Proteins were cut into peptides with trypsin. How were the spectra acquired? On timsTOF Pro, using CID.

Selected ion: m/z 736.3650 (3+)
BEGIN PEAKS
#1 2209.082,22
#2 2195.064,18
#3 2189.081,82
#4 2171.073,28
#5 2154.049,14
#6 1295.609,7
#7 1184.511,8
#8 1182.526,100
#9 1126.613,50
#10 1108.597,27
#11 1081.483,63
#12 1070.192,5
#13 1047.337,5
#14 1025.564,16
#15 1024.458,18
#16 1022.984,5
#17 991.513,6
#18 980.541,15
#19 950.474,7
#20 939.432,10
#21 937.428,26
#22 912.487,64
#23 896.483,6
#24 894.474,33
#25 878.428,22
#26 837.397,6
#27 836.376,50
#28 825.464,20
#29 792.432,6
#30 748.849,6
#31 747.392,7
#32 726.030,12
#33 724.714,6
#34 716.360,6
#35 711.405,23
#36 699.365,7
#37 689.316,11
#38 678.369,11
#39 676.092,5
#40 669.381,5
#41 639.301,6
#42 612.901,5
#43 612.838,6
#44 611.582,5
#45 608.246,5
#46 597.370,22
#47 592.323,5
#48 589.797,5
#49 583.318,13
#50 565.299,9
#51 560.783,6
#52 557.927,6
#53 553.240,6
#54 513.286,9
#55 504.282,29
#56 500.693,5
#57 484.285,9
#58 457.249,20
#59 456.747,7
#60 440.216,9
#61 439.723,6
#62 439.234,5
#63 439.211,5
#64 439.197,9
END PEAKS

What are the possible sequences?
RIDVLNNSLTGSTFSYEYK
Probability: 99%

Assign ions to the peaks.
y10	1182.53
b8	912.49
y9	1081.48
y6	836.38
b10	1126.61
b8-18	894.47
b9-18^2	504.28
b10-18	1108.60
y7	937.43
b6	711.41
b5	597.37
b7	825.46
y8	1024.46
b9	1025.56
b11-18^2	583.32
y5	689.32
b4	484.29
b9^2	513.29
y11	1295.61
b8^2	456.75
y11-18^2	639.30
y13^2	748.85
b11^2	592.32
y3	439.21

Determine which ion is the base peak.
m/z 1182.526 is labelled y10, which refers to the last 10 residues (TGSTFSYEYK), charge 1+.

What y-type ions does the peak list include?
y3, y5, y6, y7, y8, y9, y10, y11 and y13.